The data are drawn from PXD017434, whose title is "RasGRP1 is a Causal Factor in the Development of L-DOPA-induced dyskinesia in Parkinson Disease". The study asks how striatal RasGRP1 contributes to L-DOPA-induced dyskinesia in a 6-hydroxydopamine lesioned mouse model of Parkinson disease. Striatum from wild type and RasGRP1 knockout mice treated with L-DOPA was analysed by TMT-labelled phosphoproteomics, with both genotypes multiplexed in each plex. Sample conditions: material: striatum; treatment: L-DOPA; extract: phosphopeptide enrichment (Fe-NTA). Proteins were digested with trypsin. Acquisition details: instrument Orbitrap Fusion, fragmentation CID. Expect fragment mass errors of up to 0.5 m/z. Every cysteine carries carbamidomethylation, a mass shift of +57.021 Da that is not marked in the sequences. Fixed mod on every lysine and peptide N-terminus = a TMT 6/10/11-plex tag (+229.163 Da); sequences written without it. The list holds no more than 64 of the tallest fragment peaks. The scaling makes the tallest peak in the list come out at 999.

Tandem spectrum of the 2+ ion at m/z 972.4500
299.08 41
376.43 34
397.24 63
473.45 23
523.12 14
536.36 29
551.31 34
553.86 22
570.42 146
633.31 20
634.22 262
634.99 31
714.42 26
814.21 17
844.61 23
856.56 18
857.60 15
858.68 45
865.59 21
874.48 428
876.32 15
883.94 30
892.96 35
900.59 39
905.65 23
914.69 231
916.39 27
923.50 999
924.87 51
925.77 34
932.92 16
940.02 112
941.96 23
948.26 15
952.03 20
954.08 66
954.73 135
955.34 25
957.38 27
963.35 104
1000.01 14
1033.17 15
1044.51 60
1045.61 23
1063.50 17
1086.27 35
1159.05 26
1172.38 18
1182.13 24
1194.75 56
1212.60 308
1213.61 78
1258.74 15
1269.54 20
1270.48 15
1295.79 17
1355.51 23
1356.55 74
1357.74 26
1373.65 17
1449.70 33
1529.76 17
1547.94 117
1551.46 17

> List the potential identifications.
{"S[Phospho]PGT[Phospho]PAGEGSGSPPK": "confident"}

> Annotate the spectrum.
y1 376.43
y2 473.45
y3 570.42
y7 858.68
y9 1044.51
y11 1212.60
y14 1547.94
b1 397.24
b3 551.31
b6 900.59
b7 957.38
y11-18 1194.75
y12-98 1295.79
y14-98 1449.70
b4-98 634.22
b11-18 1269.54
b12-18 1356.55
b13-98 1373.65
p-98^2 923.50
p-18^2 963.35
y11 M+1 1213.61
b11-18 M+1 1270.48
b12-18 M+1 1357.74

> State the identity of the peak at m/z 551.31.
At m/z 551.31 the ion is b3, which denotes the first 3 residues (SPG), charge 1+.

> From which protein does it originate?
Alpha-adducin (Add1, Q9QYC0), residues 355 to 369.

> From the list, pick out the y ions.
y1, y2, y3, y7, y9, y11 and y14.

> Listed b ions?
b1, b3, b6 and b7.